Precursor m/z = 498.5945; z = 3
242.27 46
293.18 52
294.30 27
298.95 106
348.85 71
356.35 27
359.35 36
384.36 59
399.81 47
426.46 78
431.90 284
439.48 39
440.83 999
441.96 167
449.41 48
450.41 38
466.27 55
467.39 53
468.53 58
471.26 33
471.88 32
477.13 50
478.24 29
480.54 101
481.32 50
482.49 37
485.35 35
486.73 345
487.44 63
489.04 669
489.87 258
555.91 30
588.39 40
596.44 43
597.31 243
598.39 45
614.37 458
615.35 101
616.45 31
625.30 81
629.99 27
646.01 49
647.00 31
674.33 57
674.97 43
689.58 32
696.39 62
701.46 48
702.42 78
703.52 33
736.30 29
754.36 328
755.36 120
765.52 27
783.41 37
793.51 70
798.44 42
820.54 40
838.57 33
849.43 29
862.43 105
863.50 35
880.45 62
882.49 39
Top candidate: KAAITEPSVMM[+15.9949]TAK (65%) / KAAITEPSVM[+15.9949]MTAK (30%)
Positional isomers that this scan does not fully resolve.
Measured neutral mass: 1492.762 Da
Ion assignments (first sequence): y4 466.27, y5 597.31, y6 696.39, y7 783.41, y8 880.45, y8^2 440.83, y10^2 555.91, b4 384.36, b5 485.35, b6 614.37, b8 798.44, y8-H2O 862.43, y8-H2O^2 431.90, b6-H2O^2 or y5^2 298.95, y5+i 598.39, b6+i 615.35, y8-H2O+i 863.50

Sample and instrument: The study covers Bathymodiolus thermophilus and Bathymodiolus azoricus. Experimental condition: material: gill tissue. Protein digestion was performed with trypsin. The fragment scans are low resolution (about ±0.5 m/z).